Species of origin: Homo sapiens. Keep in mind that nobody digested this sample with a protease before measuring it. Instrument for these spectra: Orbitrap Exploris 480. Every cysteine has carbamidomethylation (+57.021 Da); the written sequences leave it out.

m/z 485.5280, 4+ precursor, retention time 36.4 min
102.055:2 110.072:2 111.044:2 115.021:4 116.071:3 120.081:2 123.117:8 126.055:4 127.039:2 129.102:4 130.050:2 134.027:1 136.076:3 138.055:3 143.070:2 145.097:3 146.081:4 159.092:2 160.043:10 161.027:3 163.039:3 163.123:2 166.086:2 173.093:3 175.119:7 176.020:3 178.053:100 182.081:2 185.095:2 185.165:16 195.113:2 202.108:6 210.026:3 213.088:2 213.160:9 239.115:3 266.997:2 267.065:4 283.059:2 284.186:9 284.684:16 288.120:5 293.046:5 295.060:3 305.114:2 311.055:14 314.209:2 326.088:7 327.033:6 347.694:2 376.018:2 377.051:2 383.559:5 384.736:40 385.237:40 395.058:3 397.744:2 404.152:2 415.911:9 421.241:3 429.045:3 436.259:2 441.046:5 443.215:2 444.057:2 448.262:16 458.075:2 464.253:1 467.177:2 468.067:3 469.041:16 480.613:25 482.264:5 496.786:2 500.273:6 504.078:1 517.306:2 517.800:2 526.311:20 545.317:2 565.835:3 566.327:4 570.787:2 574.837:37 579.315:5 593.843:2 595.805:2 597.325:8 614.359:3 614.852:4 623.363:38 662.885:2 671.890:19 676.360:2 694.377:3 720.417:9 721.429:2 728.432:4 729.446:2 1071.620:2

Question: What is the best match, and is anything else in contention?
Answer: VLTADPPPPPLPAERGRR
Match confidence: almost certain, 99%

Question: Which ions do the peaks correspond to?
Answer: {"102.055": "imm. E", "145.097": "int(TA-CO)", "173.093": "int(TA)", "175.119": "y1", "185.165": "a2", "195.113": "int(PP)", "213.088": "int(DP)", "213.160": "b2", "288.120": "int(TAD)", "314.209": "b3", "383.559": "y10+++", "415.911": "y11+++", "421.241": "y7++", "448.262": "y12+++", "480.613": "y13+++", "482.264": "b5-H2O", "500.273": "b5", "517.306": "y9-H2O++", "517.800": "y9-NH3++", "526.311": "y9++", "565.835": "y10-H2O++", "566.327": "y10-NH3++", "574.837": "y10++", "579.315": "b6-H2O", "597.325": "b6", "614.359": "y11-H2O++", "614.852": "y11-NH3++", "623.363": "y11++", "662.885": "y12-H2O++", "671.890": "y12++", "676.360": "b7-H2O", "694.377": "b7", "720.417": "y13++"}

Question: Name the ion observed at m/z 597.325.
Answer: The peak at m/z 597.325 belongs to b6, i.e. the first 6 residues (VLTADP), charge 1+.